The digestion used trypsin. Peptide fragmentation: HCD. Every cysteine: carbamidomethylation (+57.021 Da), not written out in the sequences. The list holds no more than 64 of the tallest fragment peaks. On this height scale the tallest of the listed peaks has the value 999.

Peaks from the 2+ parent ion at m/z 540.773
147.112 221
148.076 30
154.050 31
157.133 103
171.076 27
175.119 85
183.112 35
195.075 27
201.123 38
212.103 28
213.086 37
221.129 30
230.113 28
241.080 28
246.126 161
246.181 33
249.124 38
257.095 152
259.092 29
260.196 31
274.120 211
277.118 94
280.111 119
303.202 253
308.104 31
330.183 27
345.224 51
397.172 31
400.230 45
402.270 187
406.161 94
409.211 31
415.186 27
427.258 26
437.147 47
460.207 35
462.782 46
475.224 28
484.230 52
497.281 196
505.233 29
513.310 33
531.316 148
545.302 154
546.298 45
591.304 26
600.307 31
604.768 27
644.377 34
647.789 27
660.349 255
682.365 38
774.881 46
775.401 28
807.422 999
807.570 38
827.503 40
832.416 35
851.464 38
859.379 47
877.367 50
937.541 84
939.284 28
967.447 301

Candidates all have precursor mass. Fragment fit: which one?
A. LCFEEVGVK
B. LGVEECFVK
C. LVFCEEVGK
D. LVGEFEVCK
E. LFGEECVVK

Choice A (LCFEEVGVK). How many b and y ions does each candidate match? 10 for A, 4 for B, 4 for C, 4 for D and 4 for E.

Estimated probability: 99%
Peak annotations: 147.112 = y1 | 241.080 = int. EE-H2O | 246.126 = a2 | 246.181 = y2 | 249.124 = int. FE-CO | 259.092 = int. EE | 274.120 = b2 | 277.118 = int. FE | 280.111 = int. CF-CO | 303.202 = y3 | 308.104 = int. CF | 402.270 = y4 | 406.161 = int. FEE | 437.147 = int. CFE | 475.224 = y8-H2O++ | 484.230 = y8++ | 531.316 = y5 | 660.349 = y6 | 807.422 = y7 | 967.447 = y8